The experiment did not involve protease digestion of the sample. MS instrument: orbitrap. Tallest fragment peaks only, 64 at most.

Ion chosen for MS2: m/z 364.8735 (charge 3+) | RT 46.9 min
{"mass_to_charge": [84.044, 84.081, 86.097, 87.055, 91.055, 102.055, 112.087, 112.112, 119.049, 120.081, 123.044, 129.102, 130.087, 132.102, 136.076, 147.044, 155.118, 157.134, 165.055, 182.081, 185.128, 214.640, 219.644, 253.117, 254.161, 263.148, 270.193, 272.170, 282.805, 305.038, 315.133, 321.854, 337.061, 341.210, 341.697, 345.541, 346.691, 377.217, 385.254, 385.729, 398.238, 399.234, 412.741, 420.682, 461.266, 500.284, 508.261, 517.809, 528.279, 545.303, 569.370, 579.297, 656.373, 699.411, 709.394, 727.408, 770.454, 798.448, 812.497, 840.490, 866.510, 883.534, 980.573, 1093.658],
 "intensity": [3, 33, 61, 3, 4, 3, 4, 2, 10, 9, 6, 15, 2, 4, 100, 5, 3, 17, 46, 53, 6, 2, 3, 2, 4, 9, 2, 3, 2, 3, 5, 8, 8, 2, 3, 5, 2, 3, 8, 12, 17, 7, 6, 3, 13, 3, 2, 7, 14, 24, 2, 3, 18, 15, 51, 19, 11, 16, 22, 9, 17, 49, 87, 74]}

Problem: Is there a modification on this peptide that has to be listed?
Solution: No reportable modification.

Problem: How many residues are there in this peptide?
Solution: It has 9 residues.

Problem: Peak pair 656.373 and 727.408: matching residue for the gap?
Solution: The distance between the peaks is 71.035, which fits the residue mass of alanine (A), 71.037.

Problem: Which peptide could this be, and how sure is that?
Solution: RLEEKALAY 0.99

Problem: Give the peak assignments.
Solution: E-H2O immonium (84.044) | K-NH3 immonium (84.081) | L/I immonium (86.097) | E immonium (102.055) | R-NH3 immonium (112.087) | Y immonium (136.076) | y1 (182.081) | y2 (253.117) | b2 (270.193) | b3 (399.234) | a4 (500.284) | b4 (528.279) | b5 (656.373) | a6 (699.411) | b6-H2O (709.394) | b6 (727.408) | a7 (812.497) | b7 (840.490)

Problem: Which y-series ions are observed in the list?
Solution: y1 and y2.

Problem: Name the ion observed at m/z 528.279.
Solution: The ion at m/z 528.279 is b4, corresponding to the first 4 residues (RLEE), charge 1+.

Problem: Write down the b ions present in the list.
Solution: b2, b3, b4, b5, b6 and b7.

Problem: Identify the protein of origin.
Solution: Myosin-10 (MYH10, P35580), residues 1407 to 1415.